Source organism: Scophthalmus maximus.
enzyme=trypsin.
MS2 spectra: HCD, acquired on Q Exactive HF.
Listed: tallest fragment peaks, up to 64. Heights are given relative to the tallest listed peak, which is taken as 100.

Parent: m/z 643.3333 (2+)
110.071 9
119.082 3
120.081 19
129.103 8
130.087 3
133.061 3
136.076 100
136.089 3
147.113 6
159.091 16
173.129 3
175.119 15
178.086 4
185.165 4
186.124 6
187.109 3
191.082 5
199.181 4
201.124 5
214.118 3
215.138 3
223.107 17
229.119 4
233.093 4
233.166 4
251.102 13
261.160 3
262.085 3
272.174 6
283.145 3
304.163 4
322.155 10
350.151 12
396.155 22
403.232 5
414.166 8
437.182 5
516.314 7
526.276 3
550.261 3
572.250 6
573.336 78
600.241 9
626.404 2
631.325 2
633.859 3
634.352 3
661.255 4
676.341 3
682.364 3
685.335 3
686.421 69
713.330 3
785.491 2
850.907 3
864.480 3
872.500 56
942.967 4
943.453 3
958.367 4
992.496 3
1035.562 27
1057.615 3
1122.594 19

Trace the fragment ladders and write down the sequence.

The precursor ion at m/z 643.3333 carries charge 2+, so its neutral mass is 1284.652 Da.

y ions: C-terminus first, starting mass water plus a proton (19.018):
y1 175.119: +156.101 = R
y2 304.163: +129.044 = E
y3 403.232: +99.069 = V
y4 516.314: +113.082 = L/I
y5 573.336: +57.022 = G
y6 686.421: +113.085 = L/I
y7 872.500: +186.079 = W
y8 1035.562: +163.062 = Y
y9 1122.594: +87.032 = S
Last y ion to whole peptide (MH+): 163.07 = Y

b ladder, read from the N-terminal end, beginning with a proton (1.007):
b2 251.102: +250.095 = a mass that would fit S + Y
b3 414.166: +163.064 = Y
b4 600.241: +186.075 = W
b5 713.330: +113.089 = L/I

The peptide assignment is YSYWIGLVER, for which the calculated mass is 1284.650 Da. These steps cannot tell L from I.

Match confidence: 99%
Annotated peaks:
136.076 → imm Y
573.336 → y5
686.421 → y6
872.500 → y7
1035.562 → y8
396.155 → b3-H2O
1122.594 → y9
223.107 → a2
159.091 → imm W
175.119 → y1
251.102 → b2
350.151 → int YW
322.155 → int YW-CO
600.241 → b4
414.166 → b3
516.314 → y4
572.250 → a4
403.232 → y3
201.124 → int VE-CO
437.182 → int SYW
233.093 → b2-H2O
304.163 → y2
229.119 → int VE
713.330 → b5
685.335 → a5